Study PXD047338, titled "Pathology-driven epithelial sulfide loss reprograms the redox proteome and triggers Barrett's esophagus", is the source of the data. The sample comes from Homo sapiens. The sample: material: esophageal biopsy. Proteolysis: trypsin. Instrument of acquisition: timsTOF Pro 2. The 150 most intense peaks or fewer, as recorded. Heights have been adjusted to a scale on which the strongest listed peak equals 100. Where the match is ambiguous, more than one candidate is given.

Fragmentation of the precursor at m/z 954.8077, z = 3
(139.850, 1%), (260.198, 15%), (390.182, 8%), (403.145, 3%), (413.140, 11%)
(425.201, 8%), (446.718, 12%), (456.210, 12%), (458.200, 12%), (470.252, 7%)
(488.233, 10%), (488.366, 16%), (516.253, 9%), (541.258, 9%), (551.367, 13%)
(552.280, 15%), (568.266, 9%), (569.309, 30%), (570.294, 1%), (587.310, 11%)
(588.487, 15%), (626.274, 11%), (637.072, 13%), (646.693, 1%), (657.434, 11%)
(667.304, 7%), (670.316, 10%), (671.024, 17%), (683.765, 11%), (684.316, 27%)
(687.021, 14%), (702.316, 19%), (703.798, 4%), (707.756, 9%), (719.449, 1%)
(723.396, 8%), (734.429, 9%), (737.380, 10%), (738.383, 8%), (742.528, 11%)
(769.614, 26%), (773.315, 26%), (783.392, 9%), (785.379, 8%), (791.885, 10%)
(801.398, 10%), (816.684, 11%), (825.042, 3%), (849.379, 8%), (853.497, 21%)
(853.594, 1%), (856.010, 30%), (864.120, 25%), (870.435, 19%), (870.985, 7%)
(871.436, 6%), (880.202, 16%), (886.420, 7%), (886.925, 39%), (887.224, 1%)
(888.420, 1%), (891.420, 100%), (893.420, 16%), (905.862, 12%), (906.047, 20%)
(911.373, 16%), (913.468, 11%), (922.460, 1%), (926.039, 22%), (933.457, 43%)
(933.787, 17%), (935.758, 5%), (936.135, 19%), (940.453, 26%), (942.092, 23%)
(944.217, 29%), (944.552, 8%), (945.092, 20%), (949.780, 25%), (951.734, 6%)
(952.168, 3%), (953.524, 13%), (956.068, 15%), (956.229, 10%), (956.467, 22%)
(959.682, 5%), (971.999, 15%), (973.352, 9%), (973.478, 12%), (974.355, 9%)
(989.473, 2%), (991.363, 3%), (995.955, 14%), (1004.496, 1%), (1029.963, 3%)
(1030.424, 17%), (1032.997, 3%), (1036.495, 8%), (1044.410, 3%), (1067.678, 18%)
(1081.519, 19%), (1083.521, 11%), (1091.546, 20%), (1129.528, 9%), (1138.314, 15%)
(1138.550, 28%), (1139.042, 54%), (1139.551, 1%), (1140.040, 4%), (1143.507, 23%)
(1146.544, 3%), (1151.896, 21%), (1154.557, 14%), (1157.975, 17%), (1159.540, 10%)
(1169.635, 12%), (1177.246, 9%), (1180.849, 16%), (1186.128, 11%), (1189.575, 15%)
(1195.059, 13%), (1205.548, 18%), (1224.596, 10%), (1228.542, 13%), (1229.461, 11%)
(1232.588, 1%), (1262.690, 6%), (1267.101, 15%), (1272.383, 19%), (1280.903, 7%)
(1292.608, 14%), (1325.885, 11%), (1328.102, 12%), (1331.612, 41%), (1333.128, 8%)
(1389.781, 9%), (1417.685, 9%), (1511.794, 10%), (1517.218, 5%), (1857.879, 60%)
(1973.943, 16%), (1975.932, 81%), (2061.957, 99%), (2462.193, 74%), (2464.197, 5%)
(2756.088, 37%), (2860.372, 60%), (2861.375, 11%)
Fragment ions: 260.198 = y2, 891.420 = y8, 1004.496 = y9, 1091.546 = y10, 2061.957 = y19, 1138.550 = y21++, 2462.193 = y23, 1267.101 = y24++, 1331.612 = y25++, 488.233 = b5, 587.310 = b6, 702.316 = b7, 801.398 = b8, 888.420 = b9, 886.420 = b17++, 1129.528 = y21-H2O++, 684.316 = b7-H2O, 783.392 = b8-H2O, 870.435 = b9-H2O, 1143.507 = b22-NH3++, 933.457 = prec-CH4SO+++, 871.436 = b9-H2O isotope, 933.787 = prec-CH4SO+++ isotope, 1139.042 = y21++ isotope, 1139.551 = y21++ 2nd isotope
Possible peptides:
1. SIEASVDVSPPKVEADM[Oxidation]SLPSM[Oxidation]QGDLK	90%
Modifications: oxidation on M17 and oxidation on M22; Chemical formula: C120H200N30O46S2; Explained intensity: 29%; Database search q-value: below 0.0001; Organism: Homo sapiens; Neutral mass: 2861.401 Da; Residues the ladder does not order: S1-I2, P10-M17, P20-D25, L26-K27